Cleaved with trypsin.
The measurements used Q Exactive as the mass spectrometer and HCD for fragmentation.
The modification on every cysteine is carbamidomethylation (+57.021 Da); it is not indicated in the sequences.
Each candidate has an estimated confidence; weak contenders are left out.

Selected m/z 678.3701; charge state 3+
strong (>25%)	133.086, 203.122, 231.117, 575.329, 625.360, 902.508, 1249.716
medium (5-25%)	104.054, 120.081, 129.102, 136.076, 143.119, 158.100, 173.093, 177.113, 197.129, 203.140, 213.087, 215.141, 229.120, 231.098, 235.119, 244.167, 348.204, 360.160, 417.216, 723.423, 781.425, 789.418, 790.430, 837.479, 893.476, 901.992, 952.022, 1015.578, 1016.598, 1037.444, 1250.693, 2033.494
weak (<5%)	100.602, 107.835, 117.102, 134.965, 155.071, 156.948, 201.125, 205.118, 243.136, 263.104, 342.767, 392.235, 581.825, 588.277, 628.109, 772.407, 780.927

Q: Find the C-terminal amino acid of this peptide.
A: That is glycine (G).

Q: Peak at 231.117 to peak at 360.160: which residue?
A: The match is glutamate (E): gap 129.043, residue mass 129.043.

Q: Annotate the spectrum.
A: a2+ 203.122, y11++ 625.360, b2+ 231.117, y5+ 575.329, y8+ 902.508, y11+ 1249.716, Imm-M 104.054, internal PH 235.119, y13++ 723.423, Imm-F 120.081, b3+ 360.160, y9+ 1015.578, internal VE 229.120, internal EL-CO 215.141, y16-NH3++ 893.476, y7+ 789.418, y16++ 901.992, internal PHL 348.204, internal PV 197.129, internal DP 213.087, y15++ 837.479, y2+ 173.093, y14++ iso1 781.425, y14++ 780.927, b5+ 588.277, internal EL 243.136, internal VE-CO 201.125, y7-NH3+ 772.407

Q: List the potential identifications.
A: MVELDPVPHLLVDVRFPG
Confidence: very strong
Close rivals: none in contention

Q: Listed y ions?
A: y2, y5, y7, y8, y9, y11, y13, y14, y15 and y16.

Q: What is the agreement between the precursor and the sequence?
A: Since the calculated m/z is 678.3678, the error works out to +3.4 ppm.

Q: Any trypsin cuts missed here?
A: 1: after R15.